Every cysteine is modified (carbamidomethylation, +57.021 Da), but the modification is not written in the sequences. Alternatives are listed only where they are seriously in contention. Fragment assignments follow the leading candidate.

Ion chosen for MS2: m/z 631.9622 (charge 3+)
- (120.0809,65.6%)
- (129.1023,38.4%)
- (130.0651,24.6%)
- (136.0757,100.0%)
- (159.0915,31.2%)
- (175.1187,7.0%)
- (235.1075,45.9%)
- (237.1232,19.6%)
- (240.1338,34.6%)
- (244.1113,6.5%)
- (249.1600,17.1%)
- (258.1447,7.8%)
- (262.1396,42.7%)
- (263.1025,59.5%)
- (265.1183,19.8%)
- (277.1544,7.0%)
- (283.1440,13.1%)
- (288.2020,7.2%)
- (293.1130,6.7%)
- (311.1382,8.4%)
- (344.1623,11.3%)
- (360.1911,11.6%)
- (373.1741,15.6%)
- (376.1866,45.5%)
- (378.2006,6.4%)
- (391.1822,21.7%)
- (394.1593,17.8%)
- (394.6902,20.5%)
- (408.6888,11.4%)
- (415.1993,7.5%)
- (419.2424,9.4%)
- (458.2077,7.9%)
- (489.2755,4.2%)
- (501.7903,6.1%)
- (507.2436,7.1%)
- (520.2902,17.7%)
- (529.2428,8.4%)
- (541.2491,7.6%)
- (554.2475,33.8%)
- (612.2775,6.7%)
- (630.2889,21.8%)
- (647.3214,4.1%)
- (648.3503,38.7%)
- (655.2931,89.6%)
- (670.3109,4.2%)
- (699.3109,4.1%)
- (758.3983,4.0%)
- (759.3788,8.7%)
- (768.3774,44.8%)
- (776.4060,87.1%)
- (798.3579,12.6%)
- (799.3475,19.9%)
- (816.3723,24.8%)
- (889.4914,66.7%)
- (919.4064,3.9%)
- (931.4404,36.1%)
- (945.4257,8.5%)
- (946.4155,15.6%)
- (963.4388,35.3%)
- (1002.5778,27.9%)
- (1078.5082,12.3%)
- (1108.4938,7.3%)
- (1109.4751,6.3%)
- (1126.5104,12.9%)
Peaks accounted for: 120.0809 (imm F), 136.0757 (imm Y), 159.0915 (imm W), 237.1232 (TY-28 internal), 240.1338 (EK-18 internal), 249.1600 (YI-28 internal), 258.1447 (EK internal), 262.1396 (y2), 265.1183 (TY internal), 277.1544 (YI internal), 283.1440 (FY-28 internal), 293.1130 (YE internal), 311.1382 (FY internal), 344.1623 (PVM(+15.99) internal), 360.1911 (YIT-18 internal), 373.1741 (y3-18), 378.2006 (YIT internal), 391.1822 (y3), 394.1593 (TYE internal), 415.1993 (b4), 458.2077 (PVM(+15.99)N internal), 507.2436 (ITYE internal), 529.2428 (b5), 554.2475 (y4), 612.2775 (b6-18), 630.2889 (b6), 655.2931 (y5), 768.3774 (y6), 798.3579 (b7-18), 799.3475 (b7-17), 816.3723 (b7), 931.4404 (y7), 945.4257 (b8-18), 946.4155 (b8-17), 963.4388 (b8), 1078.5082 (y8), 1108.4938 (b9-18), 1109.4751 (b9-17), 1126.5104 (b9)
Possible peptides:
1) APVM(+15.99)NTWFYITYEKD [high]
Formula: C89H124N18O26S
Monoisotopic mass: 1892.8655 Da
Precursor mass error: -0.4 ppm
Intensity explained: 61%
Bond coverage: 10 of 14
Precursor neutral mass: 1892.865 Da
Order not shown by the fragments: A1-M4, K14-D15

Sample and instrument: The sample was sourced from Homo sapiens. Frag. method: HCD.